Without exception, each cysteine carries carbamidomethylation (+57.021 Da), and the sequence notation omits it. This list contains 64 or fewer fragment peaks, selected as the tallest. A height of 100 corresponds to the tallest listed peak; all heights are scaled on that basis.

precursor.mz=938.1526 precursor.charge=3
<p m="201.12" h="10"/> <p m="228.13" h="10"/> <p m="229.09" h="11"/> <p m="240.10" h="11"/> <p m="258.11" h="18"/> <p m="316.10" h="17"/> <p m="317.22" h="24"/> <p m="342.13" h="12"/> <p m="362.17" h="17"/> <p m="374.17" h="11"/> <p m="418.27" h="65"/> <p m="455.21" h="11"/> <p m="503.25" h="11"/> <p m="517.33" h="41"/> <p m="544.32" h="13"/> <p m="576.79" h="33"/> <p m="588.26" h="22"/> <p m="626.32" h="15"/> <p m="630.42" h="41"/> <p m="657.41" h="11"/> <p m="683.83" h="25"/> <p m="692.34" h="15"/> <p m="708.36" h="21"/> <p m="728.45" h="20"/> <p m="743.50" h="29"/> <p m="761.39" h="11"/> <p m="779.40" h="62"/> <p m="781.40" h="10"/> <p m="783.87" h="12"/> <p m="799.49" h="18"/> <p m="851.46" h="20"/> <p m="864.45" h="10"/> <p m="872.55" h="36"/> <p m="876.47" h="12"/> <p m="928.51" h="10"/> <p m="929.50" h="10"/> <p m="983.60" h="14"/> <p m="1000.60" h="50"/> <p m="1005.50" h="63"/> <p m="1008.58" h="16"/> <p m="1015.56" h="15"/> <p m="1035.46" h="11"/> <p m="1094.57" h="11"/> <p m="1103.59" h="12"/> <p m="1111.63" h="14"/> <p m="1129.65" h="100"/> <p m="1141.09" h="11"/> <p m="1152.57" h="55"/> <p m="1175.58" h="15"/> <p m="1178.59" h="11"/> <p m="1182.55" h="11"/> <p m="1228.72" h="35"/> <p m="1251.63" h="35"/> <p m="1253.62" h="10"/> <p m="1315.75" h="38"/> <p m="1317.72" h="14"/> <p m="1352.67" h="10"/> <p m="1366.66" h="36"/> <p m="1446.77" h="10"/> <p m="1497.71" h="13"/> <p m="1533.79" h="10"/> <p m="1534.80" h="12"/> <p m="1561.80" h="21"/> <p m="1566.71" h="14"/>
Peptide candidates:
1. LASIHADAPEFVDMSVEQEILVTGIK, very high
Molecular formula: C125H202N30O41S
Theoretical neutral mass: 2811.4364 Da
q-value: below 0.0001
Protein match: ATP synthase subunit beta (A0A7M6UFJ1)
Organism: Nasonia vitripennis
Neutral mass: 2811.436 Da
Fragment annotation: [(1129.65, "y10"), (418.27, "y4"), (1005.50, "b10"), (779.40, "b8"), (1152.57, "b11"), (1000.60, "y9"), (630.42, "y6"), (517.33, "y5"), (1315.75, "y12"), (1366.66, "b13"), (872.55, "y8"), (1228.72, "y11"), (1251.63, "b12"), (576.79, "b11²⁺"), (743.50, "y7"), (683.83, "b13²⁺"), (317.22, "y3"), (588.26, "int(PEFVD)"), (1561.80, "y14"), (708.36, "b7"), (258.11, "int(EQ)"), (362.17, "int(FVD)"), (626.32, "b12²⁺"), (1111.63, "y10-H2O"), (1566.71, "b15-H2O"), (1497.71, "b14"), (783.87, "b15-H2O²⁺"), (1035.46, "b19²⁺"), (503.25, "b10²⁺"), (761.39, "b8-H2O"), (374.17, "int(PEF)"), (240.10, "int(EQ-H2O)"), (1446.77, "y13"), (201.12, "y4-NH3²⁺"), (781.40, "y14²⁺")]

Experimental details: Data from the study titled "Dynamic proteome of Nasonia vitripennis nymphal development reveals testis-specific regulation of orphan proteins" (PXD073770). Origin (species): Nasonia vitripennis. Enzyme used for proteolysis: trypsin. The spectra were recorded on Q Exactive HF.